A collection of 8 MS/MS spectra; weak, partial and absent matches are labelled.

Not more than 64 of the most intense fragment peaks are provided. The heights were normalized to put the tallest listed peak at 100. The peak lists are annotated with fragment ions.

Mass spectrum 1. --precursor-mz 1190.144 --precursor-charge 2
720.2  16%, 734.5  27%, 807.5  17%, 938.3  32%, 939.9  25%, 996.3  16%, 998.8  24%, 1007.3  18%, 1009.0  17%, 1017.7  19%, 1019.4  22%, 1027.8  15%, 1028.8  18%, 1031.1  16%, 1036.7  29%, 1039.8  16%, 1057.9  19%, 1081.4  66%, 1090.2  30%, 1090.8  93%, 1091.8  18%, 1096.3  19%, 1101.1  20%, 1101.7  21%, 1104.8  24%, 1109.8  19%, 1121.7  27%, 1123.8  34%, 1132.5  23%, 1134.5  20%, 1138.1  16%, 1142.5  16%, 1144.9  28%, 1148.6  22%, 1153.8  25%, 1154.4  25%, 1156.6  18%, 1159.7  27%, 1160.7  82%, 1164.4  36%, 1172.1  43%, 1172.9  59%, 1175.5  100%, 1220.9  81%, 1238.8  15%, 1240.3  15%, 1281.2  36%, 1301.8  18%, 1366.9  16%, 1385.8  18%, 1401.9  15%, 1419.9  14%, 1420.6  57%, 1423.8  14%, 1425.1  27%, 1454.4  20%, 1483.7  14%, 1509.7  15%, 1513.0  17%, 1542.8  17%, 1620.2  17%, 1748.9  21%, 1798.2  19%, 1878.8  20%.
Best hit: none found

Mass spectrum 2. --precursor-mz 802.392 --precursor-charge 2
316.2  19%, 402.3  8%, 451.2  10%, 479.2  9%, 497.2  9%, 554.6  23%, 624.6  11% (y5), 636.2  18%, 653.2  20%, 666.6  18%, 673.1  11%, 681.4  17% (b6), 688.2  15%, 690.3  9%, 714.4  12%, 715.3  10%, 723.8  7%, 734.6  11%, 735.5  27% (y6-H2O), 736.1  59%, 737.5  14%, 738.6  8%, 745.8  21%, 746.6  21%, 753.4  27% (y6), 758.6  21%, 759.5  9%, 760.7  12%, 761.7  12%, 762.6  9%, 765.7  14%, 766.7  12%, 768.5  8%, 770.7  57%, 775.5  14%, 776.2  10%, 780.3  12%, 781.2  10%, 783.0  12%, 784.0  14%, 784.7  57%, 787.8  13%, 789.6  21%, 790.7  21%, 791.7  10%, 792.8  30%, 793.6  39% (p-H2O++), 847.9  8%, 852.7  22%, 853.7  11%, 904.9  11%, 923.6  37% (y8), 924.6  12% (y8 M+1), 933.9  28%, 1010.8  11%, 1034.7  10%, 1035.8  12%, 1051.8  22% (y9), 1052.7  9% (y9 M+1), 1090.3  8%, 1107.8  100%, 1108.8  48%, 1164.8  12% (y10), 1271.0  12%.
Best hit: LPNDLQGLESSM[Oxidation]QR
Confidence in the match: 75%
Runners-up: anything else - 25%

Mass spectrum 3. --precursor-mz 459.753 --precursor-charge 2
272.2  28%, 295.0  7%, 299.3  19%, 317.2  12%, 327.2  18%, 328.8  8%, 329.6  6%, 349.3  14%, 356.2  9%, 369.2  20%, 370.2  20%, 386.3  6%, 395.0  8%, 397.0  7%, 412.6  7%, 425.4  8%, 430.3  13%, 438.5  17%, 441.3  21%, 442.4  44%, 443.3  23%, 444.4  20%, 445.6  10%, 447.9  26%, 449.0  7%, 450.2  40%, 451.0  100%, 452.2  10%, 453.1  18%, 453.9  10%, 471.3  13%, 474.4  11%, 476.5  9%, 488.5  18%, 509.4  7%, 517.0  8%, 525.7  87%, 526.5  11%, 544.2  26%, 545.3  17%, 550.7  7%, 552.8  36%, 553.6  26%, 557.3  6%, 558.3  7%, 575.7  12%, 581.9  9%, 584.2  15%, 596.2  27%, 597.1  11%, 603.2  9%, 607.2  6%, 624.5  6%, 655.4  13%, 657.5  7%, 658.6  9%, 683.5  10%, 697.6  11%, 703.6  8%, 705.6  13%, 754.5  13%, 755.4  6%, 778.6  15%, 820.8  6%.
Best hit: unknown

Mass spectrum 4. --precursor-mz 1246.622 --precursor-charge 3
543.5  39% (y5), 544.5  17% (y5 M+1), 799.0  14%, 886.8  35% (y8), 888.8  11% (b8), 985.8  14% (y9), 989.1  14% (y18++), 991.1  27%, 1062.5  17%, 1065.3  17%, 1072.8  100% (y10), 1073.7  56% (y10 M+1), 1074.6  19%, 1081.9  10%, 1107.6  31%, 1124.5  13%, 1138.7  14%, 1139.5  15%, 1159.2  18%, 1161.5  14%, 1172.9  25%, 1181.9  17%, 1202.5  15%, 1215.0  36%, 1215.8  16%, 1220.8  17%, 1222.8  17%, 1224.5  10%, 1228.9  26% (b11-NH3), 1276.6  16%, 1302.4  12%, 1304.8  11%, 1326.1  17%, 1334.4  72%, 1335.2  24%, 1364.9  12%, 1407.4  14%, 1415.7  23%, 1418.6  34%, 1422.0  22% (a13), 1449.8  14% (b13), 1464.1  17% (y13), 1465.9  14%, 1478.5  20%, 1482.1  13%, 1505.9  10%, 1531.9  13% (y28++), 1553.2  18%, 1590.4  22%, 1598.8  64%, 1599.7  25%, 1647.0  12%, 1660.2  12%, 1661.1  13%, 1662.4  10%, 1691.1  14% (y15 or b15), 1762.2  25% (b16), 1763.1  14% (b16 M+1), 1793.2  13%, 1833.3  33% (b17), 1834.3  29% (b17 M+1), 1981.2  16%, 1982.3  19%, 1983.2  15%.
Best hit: GELFTQLVEDLGM[Oxidation]QLAASQQVEYVSVDDIPAEVK
Confidence in the match: 90%
Modified residues: oxidation on M13
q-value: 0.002

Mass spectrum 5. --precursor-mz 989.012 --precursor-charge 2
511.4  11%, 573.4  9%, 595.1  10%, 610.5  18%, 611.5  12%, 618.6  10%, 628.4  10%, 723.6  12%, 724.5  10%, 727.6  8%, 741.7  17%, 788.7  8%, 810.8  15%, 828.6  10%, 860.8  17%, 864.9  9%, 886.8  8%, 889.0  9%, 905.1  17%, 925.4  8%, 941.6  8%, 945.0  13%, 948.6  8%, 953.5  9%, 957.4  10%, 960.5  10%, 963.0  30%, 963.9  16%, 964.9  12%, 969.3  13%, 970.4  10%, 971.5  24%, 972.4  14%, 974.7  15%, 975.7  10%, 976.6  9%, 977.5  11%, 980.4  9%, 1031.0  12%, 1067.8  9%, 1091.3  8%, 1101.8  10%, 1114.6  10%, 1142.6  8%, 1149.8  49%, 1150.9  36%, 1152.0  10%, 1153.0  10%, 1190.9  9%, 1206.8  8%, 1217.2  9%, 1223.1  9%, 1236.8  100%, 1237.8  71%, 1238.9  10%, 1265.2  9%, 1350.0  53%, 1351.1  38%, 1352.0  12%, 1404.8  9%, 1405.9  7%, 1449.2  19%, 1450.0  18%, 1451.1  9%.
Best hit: no reliable match

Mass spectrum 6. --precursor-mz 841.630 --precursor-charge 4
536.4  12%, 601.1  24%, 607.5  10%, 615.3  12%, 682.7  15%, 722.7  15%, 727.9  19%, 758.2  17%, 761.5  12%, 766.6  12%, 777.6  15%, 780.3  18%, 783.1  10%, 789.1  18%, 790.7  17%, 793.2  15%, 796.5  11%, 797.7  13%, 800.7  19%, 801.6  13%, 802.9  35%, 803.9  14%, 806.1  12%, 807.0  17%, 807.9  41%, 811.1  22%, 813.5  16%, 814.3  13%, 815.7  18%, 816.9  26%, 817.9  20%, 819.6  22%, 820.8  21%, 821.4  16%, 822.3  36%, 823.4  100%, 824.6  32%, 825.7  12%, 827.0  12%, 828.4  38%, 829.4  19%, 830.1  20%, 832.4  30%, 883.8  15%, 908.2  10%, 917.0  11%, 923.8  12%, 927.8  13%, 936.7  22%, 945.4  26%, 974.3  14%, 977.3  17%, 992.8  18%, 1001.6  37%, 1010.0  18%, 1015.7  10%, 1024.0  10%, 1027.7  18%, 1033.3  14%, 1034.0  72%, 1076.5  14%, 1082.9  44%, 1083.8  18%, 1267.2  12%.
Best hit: no peptide assigned

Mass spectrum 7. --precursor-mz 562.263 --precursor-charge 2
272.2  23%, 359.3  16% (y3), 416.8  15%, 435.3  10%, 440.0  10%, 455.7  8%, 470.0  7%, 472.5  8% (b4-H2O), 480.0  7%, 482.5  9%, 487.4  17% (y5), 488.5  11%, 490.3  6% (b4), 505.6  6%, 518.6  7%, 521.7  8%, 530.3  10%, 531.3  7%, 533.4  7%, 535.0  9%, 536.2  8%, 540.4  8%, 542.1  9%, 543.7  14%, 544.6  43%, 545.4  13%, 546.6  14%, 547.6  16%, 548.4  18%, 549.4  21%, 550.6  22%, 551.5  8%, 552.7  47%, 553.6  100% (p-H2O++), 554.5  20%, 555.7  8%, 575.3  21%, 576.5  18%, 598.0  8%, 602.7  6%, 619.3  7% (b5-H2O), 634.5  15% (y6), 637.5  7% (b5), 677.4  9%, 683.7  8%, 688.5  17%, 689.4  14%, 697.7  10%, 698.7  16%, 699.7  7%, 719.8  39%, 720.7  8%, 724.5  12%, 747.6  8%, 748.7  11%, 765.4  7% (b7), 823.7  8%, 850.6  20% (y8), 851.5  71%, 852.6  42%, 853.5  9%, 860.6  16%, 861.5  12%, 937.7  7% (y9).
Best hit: WSSEFGAPSR
Confidence in the match: 55%
Runners-up: anything else - 45%

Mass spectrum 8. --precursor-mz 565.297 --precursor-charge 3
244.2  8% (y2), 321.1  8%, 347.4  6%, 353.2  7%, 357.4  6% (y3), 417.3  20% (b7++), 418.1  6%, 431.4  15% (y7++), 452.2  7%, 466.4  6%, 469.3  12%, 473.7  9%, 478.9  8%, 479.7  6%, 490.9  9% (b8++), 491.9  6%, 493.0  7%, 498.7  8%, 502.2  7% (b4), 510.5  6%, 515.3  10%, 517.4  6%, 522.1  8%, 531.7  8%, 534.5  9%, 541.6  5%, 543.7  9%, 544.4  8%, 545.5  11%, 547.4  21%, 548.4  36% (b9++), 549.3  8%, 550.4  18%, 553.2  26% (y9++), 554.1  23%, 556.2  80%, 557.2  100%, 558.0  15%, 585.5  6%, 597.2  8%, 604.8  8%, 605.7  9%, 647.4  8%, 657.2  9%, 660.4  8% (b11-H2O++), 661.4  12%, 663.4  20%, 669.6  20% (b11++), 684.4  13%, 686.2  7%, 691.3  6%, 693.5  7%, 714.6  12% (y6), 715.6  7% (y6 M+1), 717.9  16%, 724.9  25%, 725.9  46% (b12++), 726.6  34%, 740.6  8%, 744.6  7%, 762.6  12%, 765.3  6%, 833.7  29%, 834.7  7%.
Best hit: RVFVSDEFDELLPK
Confidence in the match: 50%
Runners-up: anything else - 50%

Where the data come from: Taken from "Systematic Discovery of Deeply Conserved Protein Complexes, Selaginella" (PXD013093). The sample was sourced from Selaginella moellendorffii. Digested with trypsin. Recorded on Orbitrap Fusion Lumos. Expect fragment mass errors of up to 0.5 m/z.